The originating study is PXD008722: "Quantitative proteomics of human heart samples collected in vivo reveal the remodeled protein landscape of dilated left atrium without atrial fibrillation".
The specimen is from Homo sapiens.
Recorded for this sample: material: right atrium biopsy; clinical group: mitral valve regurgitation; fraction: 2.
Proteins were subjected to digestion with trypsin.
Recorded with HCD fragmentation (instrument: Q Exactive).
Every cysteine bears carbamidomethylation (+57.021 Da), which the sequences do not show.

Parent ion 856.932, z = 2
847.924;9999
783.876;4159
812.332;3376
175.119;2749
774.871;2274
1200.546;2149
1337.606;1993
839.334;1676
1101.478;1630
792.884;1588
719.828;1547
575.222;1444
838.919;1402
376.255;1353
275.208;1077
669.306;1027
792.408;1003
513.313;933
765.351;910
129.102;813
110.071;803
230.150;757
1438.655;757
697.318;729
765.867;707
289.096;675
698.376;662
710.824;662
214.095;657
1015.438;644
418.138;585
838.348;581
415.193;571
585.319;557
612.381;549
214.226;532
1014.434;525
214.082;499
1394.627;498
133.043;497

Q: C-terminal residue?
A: Lysine (K).

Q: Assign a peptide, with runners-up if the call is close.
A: ETSPEQRGSEVHTKK, probability 99%

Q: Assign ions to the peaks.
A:
y2: 275.208
y3: 376.255
y4: 513.313
y5: 612.381
y10^2: 585.319
y12^2: 698.376
y14^2: 792.408
b10: 1101.478
b11: 1200.546
b12: 1337.606
b12^2: 669.306
b13: 1438.655
b13^2: 719.828
b14^2: 783.876
y1-18: 129.102
b13-18^2: 710.824
b14-18^2: 774.871
precursor-18^2: 847.924
internal TK: 230.150
Imm-H: 110.071

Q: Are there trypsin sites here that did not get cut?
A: 2: after R7 and K14.